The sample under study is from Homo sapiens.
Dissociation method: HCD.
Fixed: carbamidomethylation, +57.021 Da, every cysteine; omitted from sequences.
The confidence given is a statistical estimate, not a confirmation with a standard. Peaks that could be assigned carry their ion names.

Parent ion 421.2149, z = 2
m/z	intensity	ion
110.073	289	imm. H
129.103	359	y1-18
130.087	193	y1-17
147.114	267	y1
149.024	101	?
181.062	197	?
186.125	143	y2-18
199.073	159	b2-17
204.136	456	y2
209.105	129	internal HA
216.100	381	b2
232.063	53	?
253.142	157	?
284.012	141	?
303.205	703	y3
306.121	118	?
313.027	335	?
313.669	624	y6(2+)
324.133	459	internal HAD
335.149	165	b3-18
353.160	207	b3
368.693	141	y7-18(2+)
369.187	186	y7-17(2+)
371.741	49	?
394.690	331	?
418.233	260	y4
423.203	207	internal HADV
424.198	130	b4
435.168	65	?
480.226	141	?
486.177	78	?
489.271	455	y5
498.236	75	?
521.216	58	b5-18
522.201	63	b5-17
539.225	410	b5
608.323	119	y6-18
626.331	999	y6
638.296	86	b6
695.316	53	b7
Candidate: SQHADVGK
How sure: 99%
Modified residues: none
Calculated monoisotopic mass: 840.4090 Da
Precursor mass error: +7.4 ppm
Cleavages seen: 6 of 7
Protein: Fanconi anemia group D2 protein (FANCD2, Q9BXW9)
Protein's organism: Homo sapiens
Neutral mass: 840.415 Da